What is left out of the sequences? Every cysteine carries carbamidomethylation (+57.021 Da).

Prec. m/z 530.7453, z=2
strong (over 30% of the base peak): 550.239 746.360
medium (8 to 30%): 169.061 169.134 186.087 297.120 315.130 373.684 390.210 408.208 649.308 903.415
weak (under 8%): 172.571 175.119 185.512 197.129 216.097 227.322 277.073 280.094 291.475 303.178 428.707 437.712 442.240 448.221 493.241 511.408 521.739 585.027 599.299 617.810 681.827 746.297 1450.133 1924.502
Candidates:
#1 EGQPVCSQR | confident
Chemical formula: C41H69N15O16S
Monoisotopic mass: 1059.4767 Da
Mass error: -0.7 ppm
Share of listed intensity explained: 79%
Measured neutral mass: 1059.476 Da
Order not fixed by the main ion series: E1-G2
What each peak is:
  169.061 b_2-H2O
  169.134 internal-PV-CO
  175.119 y_1
  186.087 internal-GQ
  197.129 internal-PV
  216.097 internal-SQ
  297.120 b_3-H2O
  303.178 y_2
  315.130 b_3
  373.684 y_6++
  390.210 y_3
  428.707 y_7-H2O++
  437.712 y_7++
  493.241 b_5-H2O
  521.739 prec-H2O++
  550.239 y_4
  649.308 y_5
  746.360 y_6

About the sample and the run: Recorded for this sample: material: plasma. The digestion used trypsin. MS/MS fragmentation: HCD.